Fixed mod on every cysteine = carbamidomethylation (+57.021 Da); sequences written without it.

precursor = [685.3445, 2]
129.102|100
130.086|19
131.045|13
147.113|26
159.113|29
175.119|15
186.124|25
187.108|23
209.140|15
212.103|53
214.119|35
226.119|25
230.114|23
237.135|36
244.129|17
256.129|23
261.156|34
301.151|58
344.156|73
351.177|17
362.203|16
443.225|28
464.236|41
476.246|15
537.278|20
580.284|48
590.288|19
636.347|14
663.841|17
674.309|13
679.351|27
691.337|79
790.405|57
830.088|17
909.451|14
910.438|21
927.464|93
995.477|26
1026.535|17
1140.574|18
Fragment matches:
147.113  y1
261.156  y2
362.203  y3
476.246  y4
590.288  y5
691.337  y6
790.405  y7
927.464  y8
464.236  y8++
1026.535  y9
1140.574  y10
131.045  b1
230.114  b2
344.156  b3
443.225  b4
580.284  b5
679.351  b6
129.102  y1-H2O
130.086  y1-NH3
244.129  y2-NH3
674.309  y6-NH3
909.451  y8-H2O
910.438  y8-NH3
212.103  b2-H2O
186.124  int(VN-CO)
209.140  int(VH-CO)
214.119  int(VN)
237.135  int(VH)
351.177  int(NVH)
Ranking:
  [+43.0058]-SVNVHVTNNTNK | secure, 99%
PTMs: carbamylation on the N-terminus | Chemical formula: C55H92N20O21 | Protein's organism: Homo sapiens | Precursor neutral mass: 1368.674 Da | Order not fixed by the main ion series: none

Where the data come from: The biological material was derived from Homo sapiens. Recorded for this sample: clinical group: histologically normal; time: adult; material: natural killer cells; extract: basic reversed-phase peptide fractionation; method: basic reversed-phase fractionation, LTQ Orbitrap Elite; fraction: 17. The experiment used HCD for fragmentation.